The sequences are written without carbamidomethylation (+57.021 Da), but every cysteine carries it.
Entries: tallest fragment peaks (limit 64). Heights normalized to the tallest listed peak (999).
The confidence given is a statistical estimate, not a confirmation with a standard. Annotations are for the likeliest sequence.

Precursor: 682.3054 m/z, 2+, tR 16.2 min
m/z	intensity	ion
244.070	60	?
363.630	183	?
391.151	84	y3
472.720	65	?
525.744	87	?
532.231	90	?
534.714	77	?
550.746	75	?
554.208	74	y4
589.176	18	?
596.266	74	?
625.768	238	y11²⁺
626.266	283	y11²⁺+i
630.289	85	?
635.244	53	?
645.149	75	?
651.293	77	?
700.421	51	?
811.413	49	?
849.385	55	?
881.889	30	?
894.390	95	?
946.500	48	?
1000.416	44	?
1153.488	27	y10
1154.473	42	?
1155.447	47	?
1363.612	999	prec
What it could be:
- LPGANNDKYEQD (prob. 0.90)
Modified residues: none; Monoisotopic mass: 1362.6052 Da; Intensity explained: 54%; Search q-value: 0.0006; Protein match: Cupin domain-containing protein (Fjoh_0348, A5FN43); Location: 98-109

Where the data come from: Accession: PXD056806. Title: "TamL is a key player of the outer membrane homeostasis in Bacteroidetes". Sample organism: Flavobacterium johnsoniae. Outer membrane or OMV proteins digested by FASP with trypsin; nanoLC (C18 Aurora 25 cm, 60 min gradient) on timsTOF Pro with DDA-PASEF. The enzyme used for digestion was trypsin. Measured on timsTOF Pro.